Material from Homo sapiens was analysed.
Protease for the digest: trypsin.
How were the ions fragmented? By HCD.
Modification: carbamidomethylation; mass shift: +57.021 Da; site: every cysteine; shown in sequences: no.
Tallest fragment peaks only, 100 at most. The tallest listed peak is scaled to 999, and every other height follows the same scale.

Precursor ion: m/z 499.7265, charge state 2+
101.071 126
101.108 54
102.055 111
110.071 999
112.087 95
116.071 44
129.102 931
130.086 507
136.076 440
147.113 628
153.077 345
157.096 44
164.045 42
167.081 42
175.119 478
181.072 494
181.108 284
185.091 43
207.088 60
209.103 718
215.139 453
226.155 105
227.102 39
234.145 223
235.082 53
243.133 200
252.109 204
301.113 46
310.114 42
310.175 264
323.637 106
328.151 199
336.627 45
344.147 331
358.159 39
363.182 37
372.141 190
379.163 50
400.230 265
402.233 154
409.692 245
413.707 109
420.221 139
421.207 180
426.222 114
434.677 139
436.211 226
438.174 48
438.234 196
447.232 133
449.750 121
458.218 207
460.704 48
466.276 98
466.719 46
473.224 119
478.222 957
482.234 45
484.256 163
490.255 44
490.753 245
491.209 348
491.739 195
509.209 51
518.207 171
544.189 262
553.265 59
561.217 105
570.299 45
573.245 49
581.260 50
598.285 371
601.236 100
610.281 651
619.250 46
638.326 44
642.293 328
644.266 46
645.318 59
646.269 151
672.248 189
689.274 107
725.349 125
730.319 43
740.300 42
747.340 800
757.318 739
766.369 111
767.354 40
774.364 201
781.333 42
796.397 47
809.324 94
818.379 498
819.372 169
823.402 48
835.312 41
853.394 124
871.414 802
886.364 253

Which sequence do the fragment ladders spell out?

The 2+ precursor ion, m/z 499.7265, has neutral mass 997.438 Da.

Stepping through the y ions from the C-terminus, beginning from water plus a proton (19.018):
y1 147.113: +128.095 = K
y2 310.175: +163.062 = Y
y3 438.234: +128.059 = Q
y4 553.265: +115.031 = D
y5 610.281: +57.016 = G
y6 747.340: +137.059 = H
y7 818.379: +71.039 = A
Between the last y ion and the whole peptide (MH+): 180.07 = H with the terminal +43.01

For the b series, read from the N-terminus and start from a proton (1.007):
b1 181.072: +180.065 = H with the terminal +43.01
b2 252.109: +71.037 = A
b? 561.217: +309.108 = residues left unassigned
b? 689.274: +128.057 = Q
From the final b ion to the whole peptide (MH+ minus water): 291.16 = tentatively K + Y, order unknown

The sequence assigned to this spectrum is [Carbamyl]-HAHGDQYK, and its computed mass is 997.437 Da.

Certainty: 99%
Fragment annotation: 147.113 y1, 310.175 y2, 438.234 y3, 553.265 y4, 610.281 y5, 747.340 y6, 818.379 y7, 409.692 y7 2+, 181.072 b1, 252.109 b2, 561.217 b5, 689.274 b6, 129.102 y1-H2O, 130.086 y1-NH3, 420.221 y3-H2O, 421.207 y3-NH3, 730.319 y6-NH3, 672.248 b6-NH3, 336.627 b6-NH3 2+, 835.312 b7-NH3, 153.077 a1, 491.209 prec-NH3 2+, 301.113 int(GDQ), 310.114 int(HGD), 438.174 int(HGDQ), 101.071 imm(Q), 101.108 imm(K), 110.071 imm(H), 136.076 imm(Y)